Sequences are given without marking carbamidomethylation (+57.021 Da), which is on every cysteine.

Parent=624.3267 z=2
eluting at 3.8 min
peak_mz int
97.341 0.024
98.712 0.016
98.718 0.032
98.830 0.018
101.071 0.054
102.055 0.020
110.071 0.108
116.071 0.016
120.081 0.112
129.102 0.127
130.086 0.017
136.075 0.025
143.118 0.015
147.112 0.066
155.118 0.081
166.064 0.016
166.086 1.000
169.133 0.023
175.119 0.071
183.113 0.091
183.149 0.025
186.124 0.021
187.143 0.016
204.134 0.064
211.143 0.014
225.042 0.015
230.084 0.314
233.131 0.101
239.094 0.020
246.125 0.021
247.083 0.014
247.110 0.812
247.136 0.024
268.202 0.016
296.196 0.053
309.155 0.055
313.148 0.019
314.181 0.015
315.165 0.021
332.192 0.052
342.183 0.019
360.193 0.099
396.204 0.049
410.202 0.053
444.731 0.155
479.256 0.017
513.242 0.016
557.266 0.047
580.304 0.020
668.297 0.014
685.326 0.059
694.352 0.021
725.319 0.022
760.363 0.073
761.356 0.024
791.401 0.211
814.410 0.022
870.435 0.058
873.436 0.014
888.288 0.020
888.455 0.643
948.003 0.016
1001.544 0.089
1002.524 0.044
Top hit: VM[Oxidation]LPPNTFQGK (0.99)
Modifications: oxidation on M2
Formula: C56H90N14O16S
Calculated monoisotopic mass: 1246.6380 Da
Mass error: +0.7 ppm
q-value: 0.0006
Stretches of unproven order: V1-M2
Marked peaks: Q immonium = 101.071 | F immonium = 120.081 | y_1-H2O = 129.102 | y_1-NH3 = 130.086 | y_1 = 147.112 | b_2-CH4SO = 183.113 | internal LP-CO = 183.149 | y_2-H2O = 186.124 | y_2 = 204.134 | internal LP = 211.143 | b_2 = 247.110 | b_3-CH4SO = 296.196 | internal PPN = 309.155 | internal PNT = 313.148 | y_3-H2O = 314.181 | y_3-NH3 = 315.165 | y_3 = 332.192 | b_3-H2O = 342.183 | b_3 = 360.193 | y_7 2+ = 396.204 | internal PPNT = 410.202 | y_8 2+ = 444.731 | y_4 = 479.256 | internal PPNTF = 557.266 | y_5 = 580.304 | internal PPNTFQ = 685.326 | y_6 = 694.352 | y_7 = 791.401 | y_8 = 888.455 | y_9 = 1001.544

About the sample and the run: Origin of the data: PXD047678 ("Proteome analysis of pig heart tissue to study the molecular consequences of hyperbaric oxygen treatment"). Taxonomy: Sus scrofa domesticus. The sample: material: heart tissue (left ventricle); treatment: control (normobaric ventilation); extract: Triton X-100 soluble supernatant. enzyme=trypsin. The instrument was Q Exactive, and the fragmentation method was HCD.